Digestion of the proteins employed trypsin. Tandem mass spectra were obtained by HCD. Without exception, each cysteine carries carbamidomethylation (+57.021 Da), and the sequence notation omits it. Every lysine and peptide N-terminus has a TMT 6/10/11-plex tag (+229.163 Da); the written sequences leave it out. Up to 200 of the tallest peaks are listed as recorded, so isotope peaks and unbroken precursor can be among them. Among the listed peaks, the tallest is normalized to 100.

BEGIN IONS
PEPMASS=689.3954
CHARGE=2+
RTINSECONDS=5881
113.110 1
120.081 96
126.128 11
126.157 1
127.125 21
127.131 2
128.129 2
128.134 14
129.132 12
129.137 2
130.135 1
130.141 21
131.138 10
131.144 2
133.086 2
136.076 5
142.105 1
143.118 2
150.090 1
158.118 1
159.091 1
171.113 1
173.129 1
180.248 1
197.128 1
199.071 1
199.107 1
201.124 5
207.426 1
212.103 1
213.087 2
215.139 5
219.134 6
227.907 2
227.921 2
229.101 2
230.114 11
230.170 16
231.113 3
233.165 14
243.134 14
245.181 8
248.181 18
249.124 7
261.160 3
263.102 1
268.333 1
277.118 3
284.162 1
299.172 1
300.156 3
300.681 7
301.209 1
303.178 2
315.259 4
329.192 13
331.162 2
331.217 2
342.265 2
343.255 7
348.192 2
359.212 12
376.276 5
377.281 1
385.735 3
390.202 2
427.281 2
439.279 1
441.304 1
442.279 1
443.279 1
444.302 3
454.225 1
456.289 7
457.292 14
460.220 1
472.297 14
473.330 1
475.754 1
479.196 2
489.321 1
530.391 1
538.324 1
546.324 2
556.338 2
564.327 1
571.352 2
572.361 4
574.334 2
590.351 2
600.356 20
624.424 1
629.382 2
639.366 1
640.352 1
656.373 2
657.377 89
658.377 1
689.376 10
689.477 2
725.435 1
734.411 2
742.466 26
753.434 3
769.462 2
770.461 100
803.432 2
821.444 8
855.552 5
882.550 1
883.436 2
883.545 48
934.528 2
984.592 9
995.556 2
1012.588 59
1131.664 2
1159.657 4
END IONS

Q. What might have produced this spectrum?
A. ELQGLLEFLS
Confidence: 99%
Alternative assignments: n/a

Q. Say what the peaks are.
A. 120.08: immonium F, 126.13: reporter ion, 127.13: reporter ion, 127.13: reporter ion, 128.13: reporter ion, 128.13: reporter ion, 129.13: reporter ion, 129.14: reporter ion, 130.14: reporter ion, 130.14: reporter ion, 131.14: reporter ion, 131.14: reporter ion, 143.12: int. GL-CO, 171.11: int. GL, 201.12: y2-H2O, 215.14: int. LE-CO, 219.13: y2, 230.17: whole tag, 233.17: int. FL-CO, 243.13: int. LE, 249.12: int. EF-CO, 261.16: int. FL, 277.12: int. EF, 299.17: int. LQG, 331.22: a1, 348.19: y3-H2O, 359.21: b1, 390.20: int. LEF, 444.30: a2, 472.30: b2, 572.36: a3, 600.36: b3, 629.38: a4, 639.37: b4-H2O, 640.35: b4-NH3, 657.38: b4, 658.38: b4+i, 742.47: a5, 753.43: b5-NH3, 770.46: b5, 855.55: a6, 883.55: b6, 984.59: a7, 995.56: b7-NH3, 1012.59: b7, 1131.66: a8, 1159.66: b8

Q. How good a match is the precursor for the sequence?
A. The calculated m/z comes out at 689.3950, for an error of +0.6 ppm.